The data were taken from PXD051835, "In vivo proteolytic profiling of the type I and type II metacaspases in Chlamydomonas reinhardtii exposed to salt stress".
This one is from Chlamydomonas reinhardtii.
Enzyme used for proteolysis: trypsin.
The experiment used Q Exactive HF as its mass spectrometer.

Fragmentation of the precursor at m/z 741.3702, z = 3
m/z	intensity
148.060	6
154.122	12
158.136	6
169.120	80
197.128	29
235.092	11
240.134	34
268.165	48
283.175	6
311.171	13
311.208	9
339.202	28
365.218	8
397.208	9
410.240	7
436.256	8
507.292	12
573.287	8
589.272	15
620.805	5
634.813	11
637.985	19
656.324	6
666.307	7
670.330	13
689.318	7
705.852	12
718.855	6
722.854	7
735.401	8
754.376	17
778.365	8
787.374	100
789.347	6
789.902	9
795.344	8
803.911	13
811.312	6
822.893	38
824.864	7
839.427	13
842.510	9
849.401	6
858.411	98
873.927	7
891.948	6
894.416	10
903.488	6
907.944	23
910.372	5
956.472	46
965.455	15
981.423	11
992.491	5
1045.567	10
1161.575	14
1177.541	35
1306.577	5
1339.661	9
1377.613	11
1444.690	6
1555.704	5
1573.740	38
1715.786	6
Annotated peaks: 268.165 = APV internal | 1573.740 = y16 | 1177.541 = y12 | 240.134 = b3 | 339.202 = APVA internal | 311.171 = b4 | 507.292 = b6 | 981.423 = y10 | 235.092 = y2 | 1377.613 = y14 | 1045.567 = b12 | 397.208 = PVAE internal | 573.287 = y6 | 365.218 = PAPV internal | 436.256 = PAPVA internal | 811.312 = y8 | 148.060 = y1 | 283.175 = a4 | 1306.577 = y13
Sequences that fit:
* AAPAPVAAPVAEPVAVEAPAVASE with a calcium ion in place of two protons (+37.947 Da); the site is not settled (prob. 0.90)
Source protein: Uncharacterized protein (CHLRE_13g570851v5, A0A2K3CZN2)
Organism: Chlamydomonas reinhardtii